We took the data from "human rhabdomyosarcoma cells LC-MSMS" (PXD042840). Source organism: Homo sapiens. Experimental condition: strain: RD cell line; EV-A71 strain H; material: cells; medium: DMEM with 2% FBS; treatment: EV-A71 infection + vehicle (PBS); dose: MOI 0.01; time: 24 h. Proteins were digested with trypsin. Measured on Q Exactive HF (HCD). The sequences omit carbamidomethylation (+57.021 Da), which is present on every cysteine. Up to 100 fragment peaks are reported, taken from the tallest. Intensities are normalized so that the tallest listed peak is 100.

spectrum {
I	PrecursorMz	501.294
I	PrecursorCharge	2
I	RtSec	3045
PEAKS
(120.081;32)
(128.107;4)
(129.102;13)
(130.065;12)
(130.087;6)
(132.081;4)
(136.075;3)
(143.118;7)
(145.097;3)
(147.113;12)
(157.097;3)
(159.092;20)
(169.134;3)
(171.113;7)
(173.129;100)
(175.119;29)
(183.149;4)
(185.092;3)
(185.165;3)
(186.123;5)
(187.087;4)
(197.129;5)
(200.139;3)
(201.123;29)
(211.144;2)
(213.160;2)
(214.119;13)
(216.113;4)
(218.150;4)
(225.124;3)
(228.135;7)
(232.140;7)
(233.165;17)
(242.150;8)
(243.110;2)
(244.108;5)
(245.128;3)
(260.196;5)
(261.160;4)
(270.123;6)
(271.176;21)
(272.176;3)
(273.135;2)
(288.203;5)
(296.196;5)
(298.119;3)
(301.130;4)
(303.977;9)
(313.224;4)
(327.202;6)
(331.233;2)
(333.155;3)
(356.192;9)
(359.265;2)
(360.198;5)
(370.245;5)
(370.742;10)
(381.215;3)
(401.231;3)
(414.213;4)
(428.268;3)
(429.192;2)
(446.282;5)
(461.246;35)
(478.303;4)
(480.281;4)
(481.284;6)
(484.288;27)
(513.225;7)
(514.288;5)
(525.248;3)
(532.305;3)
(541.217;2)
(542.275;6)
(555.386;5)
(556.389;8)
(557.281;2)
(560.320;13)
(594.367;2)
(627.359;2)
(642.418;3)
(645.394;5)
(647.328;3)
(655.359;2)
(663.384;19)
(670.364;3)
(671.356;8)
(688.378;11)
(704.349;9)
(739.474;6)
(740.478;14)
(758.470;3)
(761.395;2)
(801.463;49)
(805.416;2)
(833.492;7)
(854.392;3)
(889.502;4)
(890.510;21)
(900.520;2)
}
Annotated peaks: {"147.113": "y1 +K", "260.196": "y2 +L", "446.282": "y3 +W", "560.320": "y4 +N", "688.378": "y5 +Q", "801.463": "y6 +L", "401.231": "y6++", "900.520": "y7 +V", "201.123": "b2 +TV", "129.102": "y1-H2O", "130.087": "y1-NH3", "428.268": "y3-H2O", "671.356": "y5-NH3", "296.196": "b3-H2O", "173.129": "a2", "356.192": "int(LQN)", "414.213": "int(NWL)", "542.275": "int(LQNW)", "159.092": "imm W"}
Ranking:
#1 TVLQNWLK | 99%
Chemical formula: C47H76N12O12
Calculated monoisotopic mass: 1000.5706 Da
Matched intensity: 36%
Bonds covered: 7 of 7
Protein match: Growth/differentiation factor 8 (MSTN, O14793)
Position in protein: 210-217
Organism: Homo sapiens
Order not fixed by the main ion series: none